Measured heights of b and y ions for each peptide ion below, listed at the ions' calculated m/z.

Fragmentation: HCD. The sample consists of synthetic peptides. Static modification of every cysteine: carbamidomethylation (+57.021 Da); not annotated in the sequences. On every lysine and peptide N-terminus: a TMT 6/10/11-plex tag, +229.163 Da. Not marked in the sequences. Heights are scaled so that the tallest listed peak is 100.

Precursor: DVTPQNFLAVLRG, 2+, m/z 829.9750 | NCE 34
345.20	100	b1
444.27	69	b2
515.33	15	y5
545.31	100	b3
628.41	8	y6
770.42	15	b5
775.48	8	y7
792.46	23	b12^2
884.47	23	b6
889.53	8	y8
1031.54	15	b7
1114.64	100	y10
1215.66	46	b9
1314.75	38	y12

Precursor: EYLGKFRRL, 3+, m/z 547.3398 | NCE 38
288.20	54	y2
359.21	46	b1
522.28	31	b2
525.32	62	b5^2
559.87	8	y7^2
598.86	31	b6^2
635.36	8	b3
641.40	46	y8^2
676.91	100	b7^2

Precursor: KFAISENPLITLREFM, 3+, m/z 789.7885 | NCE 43
150.06	6	y1
294.22	20	b1^2
367.75	42	b2^2
403.27	92	b3^2
459.81	43	b4^2
503.33	44	b5^2
567.85	58	b6^2
582.27	10	y4
587.43	15	b1
624.87	100	b7^2
673.40	7	b8^2
695.35	8	y5
729.94	10	b9^2
734.50	17	b2
796.40	32	y6
805.53	25	b3
909.49	37	y7
918.62	9	b4
1005.65	5	b5
1022.57	15	y8
1119.62	38	y9
1134.69	9	b6
1233.67	11	y10
1248.74	9	b7
1449.74	8	y12

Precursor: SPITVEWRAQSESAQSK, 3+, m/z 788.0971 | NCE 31
317.20	77	b1
376.28	26	y1
463.31	18	y2
527.34	10	b3
591.37	10	y3
599.84	8	b8^2
628.39	15	b4
660.86	3	y10^2
662.40	10	y4
699.39	3	b10^2
727.46	14	b5
749.44	22	y5
753.90	100	y11^2
807.43	11	b12^2
818.42	3	y12^2
850.94	3	b13^2
856.50	45	b6
867.95	4	y13^2
878.48	6	y6
918.48	7	y14^2
950.49	3	b15^2
965.51	10	y7
994.01	3	b16^2
1023.54	49	y16^2
1042.58	2	b7
1093.57	5	y8
1164.61	6	y9

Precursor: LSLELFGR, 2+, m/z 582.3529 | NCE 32
175.12	42	y1
232.14	8	y2
343.25	43	b1
379.21	8	y3
430.29	17	b2
492.29	56	y4
543.37	18	b3
621.34	9	y5
672.41	100	b4
734.42	13	y6
785.50	85	b5
821.45	71	y7
932.57	37	b6
989.59	30	b7

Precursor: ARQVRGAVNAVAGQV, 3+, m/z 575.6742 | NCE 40
118.09	11	y1
229.16	1	b2^2
246.14	4	y2
303.17	1	y3
420.77	3	b5^2
457.31	1	b2
484.80	1	b7^2
534.34	3	b8^2
591.36	50	b9^2
626.88	100	b10^2
676.41	45	b11^2
711.93	18	b12^2
740.44	28	b13^2
804.47	6	b14^2

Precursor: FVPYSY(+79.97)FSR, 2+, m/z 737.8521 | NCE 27
175.12	17	y1
262.15	5	y2
377.24	47	b1
409.22	2	y3
476.31	100	b2
500.20	2	y7^2
736.42	8	b4
823.46	3	b5
902.34	2	y6
999.40	52	y7
1066.48	3	b6
1098.47	12	y8
1213.55	4	b7
1300.59	4	b8